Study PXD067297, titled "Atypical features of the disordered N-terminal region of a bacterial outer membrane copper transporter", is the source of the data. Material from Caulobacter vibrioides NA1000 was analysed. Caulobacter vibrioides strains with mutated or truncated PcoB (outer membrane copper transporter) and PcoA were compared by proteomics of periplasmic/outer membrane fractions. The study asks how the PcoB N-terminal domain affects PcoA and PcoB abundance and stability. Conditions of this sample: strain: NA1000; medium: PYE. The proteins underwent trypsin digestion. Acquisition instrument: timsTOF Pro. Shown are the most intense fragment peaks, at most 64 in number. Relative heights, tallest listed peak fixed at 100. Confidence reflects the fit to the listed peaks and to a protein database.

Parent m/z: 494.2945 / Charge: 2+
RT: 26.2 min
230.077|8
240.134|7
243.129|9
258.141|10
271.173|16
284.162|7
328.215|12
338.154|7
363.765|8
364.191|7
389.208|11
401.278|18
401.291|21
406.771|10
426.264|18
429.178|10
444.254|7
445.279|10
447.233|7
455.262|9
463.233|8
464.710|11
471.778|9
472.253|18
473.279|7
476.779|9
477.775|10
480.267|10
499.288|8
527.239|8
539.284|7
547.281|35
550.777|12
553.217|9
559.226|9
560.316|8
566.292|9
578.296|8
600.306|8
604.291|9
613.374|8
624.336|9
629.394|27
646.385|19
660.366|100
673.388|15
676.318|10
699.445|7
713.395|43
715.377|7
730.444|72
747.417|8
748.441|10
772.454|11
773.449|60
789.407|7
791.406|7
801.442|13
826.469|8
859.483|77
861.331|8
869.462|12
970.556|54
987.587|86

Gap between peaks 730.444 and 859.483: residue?
Taking the difference yields 129.039, in agreement with glutamate (E), residue mass 129.043.

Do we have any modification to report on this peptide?
No, there is none to report.

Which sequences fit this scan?
1) KETLDLIR (confidence 98%)

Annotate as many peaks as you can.
y(3)	401.291
y(5)	629.394
y(6)	730.444
y(7)	859.483
b(2)	258.141
y(2)-NH3	271.173
y(4)-NH3	499.288
b(2)-H2O	240.134

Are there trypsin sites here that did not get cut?
Cleavage did not occur after K1; the total is 1.

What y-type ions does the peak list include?
y3, y5, y6 and y7.

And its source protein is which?
Transcriptional regulator of stalk biogenesis staR (staR, A0A0H3C9J9), residues 95 to 102.